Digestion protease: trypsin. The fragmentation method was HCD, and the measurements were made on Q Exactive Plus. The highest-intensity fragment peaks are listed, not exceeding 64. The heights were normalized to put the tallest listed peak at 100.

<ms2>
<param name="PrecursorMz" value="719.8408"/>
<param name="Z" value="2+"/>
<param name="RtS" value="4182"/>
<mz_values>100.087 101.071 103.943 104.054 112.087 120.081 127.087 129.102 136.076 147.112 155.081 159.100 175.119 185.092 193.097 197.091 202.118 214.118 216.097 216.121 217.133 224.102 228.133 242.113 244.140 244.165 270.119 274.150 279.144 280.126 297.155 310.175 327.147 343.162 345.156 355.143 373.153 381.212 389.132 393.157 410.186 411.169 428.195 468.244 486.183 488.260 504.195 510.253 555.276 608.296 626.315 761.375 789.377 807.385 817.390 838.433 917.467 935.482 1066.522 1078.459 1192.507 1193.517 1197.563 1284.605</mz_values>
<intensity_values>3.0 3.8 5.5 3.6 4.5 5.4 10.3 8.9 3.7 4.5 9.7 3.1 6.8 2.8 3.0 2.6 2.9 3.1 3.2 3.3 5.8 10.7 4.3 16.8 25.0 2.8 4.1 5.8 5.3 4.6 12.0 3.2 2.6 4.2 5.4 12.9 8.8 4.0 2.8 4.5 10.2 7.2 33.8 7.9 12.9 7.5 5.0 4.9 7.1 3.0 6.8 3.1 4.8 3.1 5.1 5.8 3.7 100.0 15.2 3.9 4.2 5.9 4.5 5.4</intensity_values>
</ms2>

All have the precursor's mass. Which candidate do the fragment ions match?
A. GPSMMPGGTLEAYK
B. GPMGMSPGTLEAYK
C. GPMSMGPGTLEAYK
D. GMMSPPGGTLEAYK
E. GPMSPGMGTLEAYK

Answer: A (GPSMMPGGTLEAYK). Matched b and y ions per candidate: 14 for A, 6 for B, 11 for C, 8 for D and 8 for E.

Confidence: 99%
Interpreted peaks:
- imm M, 104.054
- a2, 127.087
- y1-H2O, 129.102
- imm Y, 136.076
- y1, 147.112
- b2, 155.081
- PS internal, 185.092
- a3, 214.118
- GGT internal, 216.097
- b3-H2O, 224.102
- b3, 242.113
- y2, 310.175
- a4, 345.156
- b4-H2O, 355.143
- b4, 373.153
- y3, 381.212
- y9++, 468.244
- b5-H2O, 486.183
- b5, 504.195
- y4, 510.253
- PGGTLE internal, 555.276
- y8, 838.433
- y9-H2O, 917.467
- y9, 935.482
- y10, 1066.522
- y11, 1197.563
- y12, 1284.605